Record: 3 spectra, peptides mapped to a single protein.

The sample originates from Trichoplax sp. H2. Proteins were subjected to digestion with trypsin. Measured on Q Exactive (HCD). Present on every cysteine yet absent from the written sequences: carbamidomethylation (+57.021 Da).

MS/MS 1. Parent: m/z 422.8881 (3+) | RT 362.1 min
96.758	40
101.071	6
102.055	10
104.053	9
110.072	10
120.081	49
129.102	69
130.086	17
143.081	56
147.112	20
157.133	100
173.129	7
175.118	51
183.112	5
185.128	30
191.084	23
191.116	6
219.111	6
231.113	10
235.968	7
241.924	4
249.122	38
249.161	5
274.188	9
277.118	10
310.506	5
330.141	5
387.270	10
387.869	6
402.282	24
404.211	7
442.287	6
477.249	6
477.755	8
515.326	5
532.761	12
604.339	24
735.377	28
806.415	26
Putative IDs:
1) ALEFAMSDKVR 0.99
Peak identities:
102.055,immonium E
104.053,immonium M
120.081,immonium F
157.133,a2
175.118,y1
185.128,b2
191.116,internal-FA-CO
219.111,internal-FA
249.122,internal-EF-CO
274.188,y2
277.118,internal-EF
402.282,y3
477.249,y8²⁺
477.755,y8²⁺ 13C
532.761,y9-H2O²⁺
604.339,y5
735.377,y6
806.415,y7

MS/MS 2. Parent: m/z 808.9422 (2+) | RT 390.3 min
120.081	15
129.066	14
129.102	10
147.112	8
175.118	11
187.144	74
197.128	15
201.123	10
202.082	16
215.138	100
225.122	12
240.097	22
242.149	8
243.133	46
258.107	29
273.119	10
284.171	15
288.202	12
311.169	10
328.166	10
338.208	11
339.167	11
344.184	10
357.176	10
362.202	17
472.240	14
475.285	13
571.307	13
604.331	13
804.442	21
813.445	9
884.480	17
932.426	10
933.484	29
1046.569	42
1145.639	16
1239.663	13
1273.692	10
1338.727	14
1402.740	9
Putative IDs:
1) TIEQVIESIELNTK 0.99
Peak identities:
129.102,y1-H2O
147.112,y1
187.144,a2
197.128,b2-H2O
201.123,internal-SI
215.138,b2
240.097,internal-EQ-H2O
258.107,internal-EQ
339.167,internal-EQV-H2O
344.184,b3
357.176,internal-EQV
362.202,y3
472.240,b4
475.285,y4
571.307,b5
604.331,y5
804.442,y7
933.484,y8
1046.569,y9
1145.639,y10
1273.692,y11
1402.740,y12
Apparently also in the isolation window: EILSDSNPMVVANAVASLSEIHK (3+), giving b2 243.133, y2 284.171, y7 813.445, y8 884.480, y12 1239.663, y13 1338.727

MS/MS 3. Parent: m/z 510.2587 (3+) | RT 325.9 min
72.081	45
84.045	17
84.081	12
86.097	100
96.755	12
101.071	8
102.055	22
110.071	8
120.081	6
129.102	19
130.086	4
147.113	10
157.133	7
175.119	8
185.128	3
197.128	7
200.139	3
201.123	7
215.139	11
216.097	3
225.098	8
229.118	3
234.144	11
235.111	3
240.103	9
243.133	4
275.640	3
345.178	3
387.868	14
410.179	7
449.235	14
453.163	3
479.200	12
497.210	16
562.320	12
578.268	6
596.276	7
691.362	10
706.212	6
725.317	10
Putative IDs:
1) HSGQSVELEISQSK 0.99
Peak identities:
72.081,immonium V
84.045,immonium E-H2O
84.081,immonium K-NH3
86.097,immonium L/I
101.071,immonium Q
102.055,immonium E
110.071,immonium H
129.102,y1-H2O
130.086,y1-NH3
147.113,y1
201.123,internal-IS
215.139,internal-EL-CO
216.097,internal-QS
225.098,b2
229.118,internal-VE
234.144,y2
240.103,b5-H2O²⁺
243.133,internal-EL
345.178,y3-NH3
410.179,b4
449.235,y4
479.200,b5-H2O
497.210,b5
562.320,y5
578.268,b6-H2O
596.276,b6
691.362,y6
725.317,b7

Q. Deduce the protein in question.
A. Aminopeptidase (TRIADDRAFT_22803, B3RRX5, Trichoplax adhaerens).

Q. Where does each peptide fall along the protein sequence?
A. HSGQSVELEISQSK (475-488), ALEFAMSDKVR (758-768), TIEQVIESIELNTK (846-859).

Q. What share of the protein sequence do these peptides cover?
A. 39 of its 881 residues (4%).